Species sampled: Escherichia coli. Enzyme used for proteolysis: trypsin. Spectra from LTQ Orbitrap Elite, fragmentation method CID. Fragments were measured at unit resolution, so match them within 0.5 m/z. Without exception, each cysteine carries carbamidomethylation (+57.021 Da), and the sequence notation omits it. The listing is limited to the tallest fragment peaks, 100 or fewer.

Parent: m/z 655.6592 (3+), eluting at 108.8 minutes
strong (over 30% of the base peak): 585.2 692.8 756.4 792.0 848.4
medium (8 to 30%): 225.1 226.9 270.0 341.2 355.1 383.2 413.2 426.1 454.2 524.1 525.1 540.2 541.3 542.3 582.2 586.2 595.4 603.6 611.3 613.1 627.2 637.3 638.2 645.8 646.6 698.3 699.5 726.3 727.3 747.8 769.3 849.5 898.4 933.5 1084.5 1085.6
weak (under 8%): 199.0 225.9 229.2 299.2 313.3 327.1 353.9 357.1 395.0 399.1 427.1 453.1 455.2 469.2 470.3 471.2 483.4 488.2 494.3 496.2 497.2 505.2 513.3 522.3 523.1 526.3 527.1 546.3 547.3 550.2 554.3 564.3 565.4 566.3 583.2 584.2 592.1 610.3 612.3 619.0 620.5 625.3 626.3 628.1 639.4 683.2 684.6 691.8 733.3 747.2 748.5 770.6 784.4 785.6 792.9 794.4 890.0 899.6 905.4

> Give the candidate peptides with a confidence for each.
VGIIAQPDWSSKDDFMR
P(correct): 0.99
Other contenders: -

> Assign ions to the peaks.
y3+ = 453.1; y5+ = 683.2; y7+ = 898.4; y11++ = 692.8; y12++ = 756.4; y13++ = 792.0; y14++ = 848.4; y16++ = 933.5; b3+ = 270.0; b4+ = 383.2; b5+ = 454.2; b6+ = 582.2; b8+ = 794.4; y4-H2O+ = 550.2; b6-H2O+ = 564.3; b5+ isotope = 455.2; b6+ isotope = 583.2

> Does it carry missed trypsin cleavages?
1, after K12.